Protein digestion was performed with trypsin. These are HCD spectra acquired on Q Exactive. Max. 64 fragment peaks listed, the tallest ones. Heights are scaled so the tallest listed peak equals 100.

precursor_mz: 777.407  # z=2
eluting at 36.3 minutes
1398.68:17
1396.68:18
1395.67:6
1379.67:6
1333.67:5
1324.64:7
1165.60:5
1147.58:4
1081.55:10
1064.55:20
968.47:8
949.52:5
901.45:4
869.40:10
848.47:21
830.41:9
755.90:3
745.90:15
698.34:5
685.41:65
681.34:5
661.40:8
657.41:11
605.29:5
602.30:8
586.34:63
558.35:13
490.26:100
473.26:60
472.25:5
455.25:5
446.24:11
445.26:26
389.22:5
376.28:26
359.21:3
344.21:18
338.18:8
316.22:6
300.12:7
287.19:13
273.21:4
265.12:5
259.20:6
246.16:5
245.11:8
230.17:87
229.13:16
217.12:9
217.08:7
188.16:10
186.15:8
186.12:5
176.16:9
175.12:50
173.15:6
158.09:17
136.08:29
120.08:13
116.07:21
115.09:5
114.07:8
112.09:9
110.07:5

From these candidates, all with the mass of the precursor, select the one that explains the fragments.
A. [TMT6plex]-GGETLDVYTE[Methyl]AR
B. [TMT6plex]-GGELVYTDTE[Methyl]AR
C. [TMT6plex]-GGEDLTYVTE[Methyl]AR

Answer: B, [TMT6plex]-GGELVYTDTE[Methyl]AR. b and y ions matched to peaks: 11 for A, 17 for B and 11 for C.

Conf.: 0.90
Peaks accounted for: 112.09 immonium R-NH3, 136.08 immonium Y, 158.09 y1-NH3, 175.12 y1, 217.08 TD internal, 217.12 TE[Methyl]-CO internal, 229.13 y2-NH3, 230.17 intact tag, 245.11 TE[Methyl] internal, 246.16 y2, 259.20 a1, 265.12 YT internal, 287.19 b1, 316.22 a2, 344.21 b2, 389.22 y3, 445.26 a3, 472.25 y4-H2O, 473.26 b3, 490.26 y4, 558.35 a4, 586.34 b4, 605.29 y5, 657.41 a5, 685.41 b5, 848.47 b6, 869.40 y7, 949.52 b7, 968.47 y8, 1064.55 b8, 1081.55 y9, 1147.58 b9-H2O, 1165.60 b9